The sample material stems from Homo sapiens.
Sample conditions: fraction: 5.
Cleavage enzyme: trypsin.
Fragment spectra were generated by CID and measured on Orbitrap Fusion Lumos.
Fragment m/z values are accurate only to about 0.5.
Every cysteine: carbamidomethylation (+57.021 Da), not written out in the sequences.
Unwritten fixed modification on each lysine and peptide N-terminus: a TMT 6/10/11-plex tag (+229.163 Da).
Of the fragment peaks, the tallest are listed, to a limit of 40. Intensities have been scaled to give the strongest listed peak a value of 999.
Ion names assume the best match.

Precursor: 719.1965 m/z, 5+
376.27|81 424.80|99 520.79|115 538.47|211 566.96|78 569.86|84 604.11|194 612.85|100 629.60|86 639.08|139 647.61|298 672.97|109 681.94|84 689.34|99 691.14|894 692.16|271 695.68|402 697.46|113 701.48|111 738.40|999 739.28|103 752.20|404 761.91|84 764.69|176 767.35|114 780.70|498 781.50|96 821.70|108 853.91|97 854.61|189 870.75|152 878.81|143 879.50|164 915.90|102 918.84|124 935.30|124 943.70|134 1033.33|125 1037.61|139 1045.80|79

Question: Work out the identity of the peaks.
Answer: y(8)++ (691.14); b(11)++ (780.70); b(10)++ (752.20); b(9)++ (695.68); y(7)++ (647.61); y(5)++ (538.47); y(6)++ (604.11); y(9)++ (764.69); b(8)++ (639.08); y(12)++ or y(4)-H2O (943.70); b(15)++ (1033.33); b(13)++ (918.84); y(14)+++ (697.46); y(10)++ (821.70); y(3)++ (424.80); b(12)++ (853.91); y(12)+++ (629.60); y(1) (376.27); y(14)++ (1045.80); b(6)++ (566.96)

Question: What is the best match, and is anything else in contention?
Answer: DKPSVFSGLLGFEDNFSSMNLDKK
Assignment confidence: 99%
Next best: none

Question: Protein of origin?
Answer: Inositol polyphosphate 5-phosphatase OCRL (OCRL, Q01968), residues 140 to 163.

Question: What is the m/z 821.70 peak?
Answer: The ion at m/z 821.70 is y(10)++, corresponding to the last 10 residues (NFSSMNLDKK), charge 2+.

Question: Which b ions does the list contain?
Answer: b6, b8, b9, b10, b11, b12, b13 and b15.